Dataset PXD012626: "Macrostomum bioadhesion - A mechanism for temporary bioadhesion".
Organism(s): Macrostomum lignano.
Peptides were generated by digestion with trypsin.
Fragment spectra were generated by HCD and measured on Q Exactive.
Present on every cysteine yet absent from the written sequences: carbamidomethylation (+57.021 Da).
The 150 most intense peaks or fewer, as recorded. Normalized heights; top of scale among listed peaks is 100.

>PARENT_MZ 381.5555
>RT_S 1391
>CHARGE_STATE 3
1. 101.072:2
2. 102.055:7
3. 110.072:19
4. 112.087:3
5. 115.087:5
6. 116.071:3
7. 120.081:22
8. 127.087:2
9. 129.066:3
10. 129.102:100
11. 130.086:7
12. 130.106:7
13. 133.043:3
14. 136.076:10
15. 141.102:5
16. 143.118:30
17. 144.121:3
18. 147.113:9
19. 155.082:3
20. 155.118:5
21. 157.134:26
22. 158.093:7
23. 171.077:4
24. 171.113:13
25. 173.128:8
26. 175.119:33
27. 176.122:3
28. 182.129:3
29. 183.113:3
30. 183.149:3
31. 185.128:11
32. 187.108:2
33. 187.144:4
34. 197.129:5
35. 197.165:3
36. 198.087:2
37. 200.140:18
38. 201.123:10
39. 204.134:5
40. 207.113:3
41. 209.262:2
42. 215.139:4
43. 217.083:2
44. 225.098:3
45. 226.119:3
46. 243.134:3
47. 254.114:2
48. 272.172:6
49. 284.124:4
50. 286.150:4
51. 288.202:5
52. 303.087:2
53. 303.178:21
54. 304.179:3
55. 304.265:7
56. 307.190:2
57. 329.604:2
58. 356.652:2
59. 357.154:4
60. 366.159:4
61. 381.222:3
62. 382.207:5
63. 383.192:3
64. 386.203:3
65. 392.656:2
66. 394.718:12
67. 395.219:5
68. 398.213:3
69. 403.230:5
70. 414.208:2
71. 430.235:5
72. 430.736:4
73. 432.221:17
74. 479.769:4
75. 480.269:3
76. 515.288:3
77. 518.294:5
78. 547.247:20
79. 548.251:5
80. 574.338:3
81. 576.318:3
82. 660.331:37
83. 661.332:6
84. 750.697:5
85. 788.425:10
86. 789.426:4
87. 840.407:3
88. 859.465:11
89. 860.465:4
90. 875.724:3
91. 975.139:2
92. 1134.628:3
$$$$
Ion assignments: 101.072 immonium Q, 102.055 immonium E, 112.087 immonium R-NH3, 157.134 a2, 158.093 y1-NH3, 175.119 y1, 176.122 y1 13C, 185.128 b2, 286.150 y2-NH3, 303.178 y2, 304.179 y2 13C, 386.203 y6-NH3++, 394.718 y6++, 395.219 y6++ 13C, 414.208 y3-H2O, 430.235 y7++, 430.736 y7++ 13C, 432.221 y3, 479.769 y8++, 480.269 y8++ 13C, 515.288 y9++, 547.247 y4, 548.251 y4 13C, 660.331 y5, 661.332 y5 13C, 788.425 y6, 789.426 y6 13C, 859.465 y7, 860.465 y7 13C
Candidate: LAVAKIDEQR [near certain]
PTMs: none; Elemental formula: C49H87N15O16; Share of listed intensity explained: 39%; Bond coverage: 9 of 9; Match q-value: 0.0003; Order taken from the database: none